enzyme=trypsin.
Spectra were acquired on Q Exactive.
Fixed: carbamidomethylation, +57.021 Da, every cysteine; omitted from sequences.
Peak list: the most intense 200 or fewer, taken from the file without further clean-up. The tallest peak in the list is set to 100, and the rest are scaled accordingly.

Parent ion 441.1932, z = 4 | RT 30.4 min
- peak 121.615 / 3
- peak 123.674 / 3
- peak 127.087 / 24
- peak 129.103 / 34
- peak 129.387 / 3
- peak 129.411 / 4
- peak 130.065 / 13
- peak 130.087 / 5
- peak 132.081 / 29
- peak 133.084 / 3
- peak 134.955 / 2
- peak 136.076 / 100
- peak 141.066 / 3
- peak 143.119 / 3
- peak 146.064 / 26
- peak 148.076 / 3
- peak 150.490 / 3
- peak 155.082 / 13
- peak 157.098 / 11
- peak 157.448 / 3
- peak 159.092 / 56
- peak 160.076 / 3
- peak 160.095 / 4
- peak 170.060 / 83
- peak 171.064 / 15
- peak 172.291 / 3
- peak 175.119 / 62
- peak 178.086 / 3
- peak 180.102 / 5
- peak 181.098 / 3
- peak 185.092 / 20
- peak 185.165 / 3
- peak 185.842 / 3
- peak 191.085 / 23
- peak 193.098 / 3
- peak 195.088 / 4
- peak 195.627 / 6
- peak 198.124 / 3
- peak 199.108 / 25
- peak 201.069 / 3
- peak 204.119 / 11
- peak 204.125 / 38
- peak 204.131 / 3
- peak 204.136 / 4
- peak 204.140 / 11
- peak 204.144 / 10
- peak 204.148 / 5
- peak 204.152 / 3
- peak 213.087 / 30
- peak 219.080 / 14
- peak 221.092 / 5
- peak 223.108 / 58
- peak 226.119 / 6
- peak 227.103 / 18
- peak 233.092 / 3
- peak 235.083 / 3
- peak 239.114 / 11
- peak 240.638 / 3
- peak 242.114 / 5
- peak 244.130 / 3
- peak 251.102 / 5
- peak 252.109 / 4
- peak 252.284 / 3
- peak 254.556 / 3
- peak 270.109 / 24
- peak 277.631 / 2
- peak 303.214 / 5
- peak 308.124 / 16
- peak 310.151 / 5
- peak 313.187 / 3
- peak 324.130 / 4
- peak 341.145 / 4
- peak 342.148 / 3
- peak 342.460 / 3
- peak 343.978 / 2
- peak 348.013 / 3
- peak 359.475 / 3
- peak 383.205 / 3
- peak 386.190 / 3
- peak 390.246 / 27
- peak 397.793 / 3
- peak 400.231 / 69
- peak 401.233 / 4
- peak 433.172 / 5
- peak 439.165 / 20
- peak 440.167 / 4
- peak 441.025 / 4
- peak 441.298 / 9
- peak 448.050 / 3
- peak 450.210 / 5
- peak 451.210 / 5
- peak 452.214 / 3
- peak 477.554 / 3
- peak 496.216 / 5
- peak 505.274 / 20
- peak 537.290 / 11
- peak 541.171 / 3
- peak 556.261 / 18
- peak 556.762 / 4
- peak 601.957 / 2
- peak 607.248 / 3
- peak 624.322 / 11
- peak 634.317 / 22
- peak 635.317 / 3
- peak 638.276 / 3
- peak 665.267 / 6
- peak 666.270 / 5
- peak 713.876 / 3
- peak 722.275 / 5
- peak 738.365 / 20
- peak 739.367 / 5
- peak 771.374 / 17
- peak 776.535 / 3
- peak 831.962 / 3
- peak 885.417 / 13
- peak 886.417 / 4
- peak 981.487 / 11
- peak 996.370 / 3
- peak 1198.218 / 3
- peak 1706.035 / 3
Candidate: MSYGPDPENHEDSKR
Confidence: very high, 99%
PTMs: none
Chemical formula: C72H108N22O28S
Monoisotopic mass: 1760.7424 Da
Precursor error: +0.7 ppm
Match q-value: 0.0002
Neutral mass: 1760.744 Da
Residues whose order the peaks leave open: M1-S2, Y3-G4, P5-D6, P7-E8
Assignments: y1 (175.119); y2 (303.214); y3 (390.246); y3++ (195.627); y4 (505.274); y5 (634.317); y6 (771.374); y6++ (386.190); y7 (885.417); y9++ (556.261); b2 (219.080); b4 (439.165); b2-H2O (201.069); a2 (191.085); internal GPD (270.109); internal SYG (308.124); internal PEN (341.145); internal YGPD (433.172); internal PENHE (607.248); internal PENHED (722.275); Y immonium (136.076); b4 isotope (440.167); y9++ isotope (556.762); y5 isotope (635.317); y7 isotope (886.417)